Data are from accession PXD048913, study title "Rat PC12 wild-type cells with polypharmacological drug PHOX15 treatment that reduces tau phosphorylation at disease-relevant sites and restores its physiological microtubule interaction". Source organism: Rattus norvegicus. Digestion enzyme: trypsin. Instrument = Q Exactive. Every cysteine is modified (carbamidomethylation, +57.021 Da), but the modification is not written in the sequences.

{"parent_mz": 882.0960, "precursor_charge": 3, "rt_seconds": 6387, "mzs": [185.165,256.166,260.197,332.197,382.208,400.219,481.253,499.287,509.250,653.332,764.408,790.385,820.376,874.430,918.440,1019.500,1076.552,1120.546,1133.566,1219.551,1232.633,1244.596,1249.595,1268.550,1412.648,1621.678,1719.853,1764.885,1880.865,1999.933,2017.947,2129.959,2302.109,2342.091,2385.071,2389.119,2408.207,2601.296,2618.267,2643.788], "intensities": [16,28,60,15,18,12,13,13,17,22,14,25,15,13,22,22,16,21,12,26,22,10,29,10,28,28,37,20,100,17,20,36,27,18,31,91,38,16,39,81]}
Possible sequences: {"[Carbamyl]-LVSGVQHPGSAGVYETTQHFMDIK": "85%"}
Formula: C116H178N32O37S
Precursor error: -3.4 ppm
Cleavages seen: 17 of 23
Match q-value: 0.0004
Source protein: Protein ERGIC-53 (Lman1, Q62902)
Measured neutral mass: 2643.266 Da
Ions assigned:
- b2, 256.166
- y2, 260.197
- b4-H2O, 382.208
- b4, 400.219
- b5, 499.287
- y5, 653.332
- b7, 764.408
- y6, 790.385
- y7, 918.440
- y8, 1019.500
- b11, 1076.552
- y9, 1120.546
- b12, 1133.566
- b13, 1232.633
- y23++, 1244.596
- y10, 1249.595
- y11, 1412.648
- y17, 1880.865
- y18-H2O, 1999.933
- y18, 2017.947
- y21, 2302.109
- b22, 2385.071
- y22, 2389.119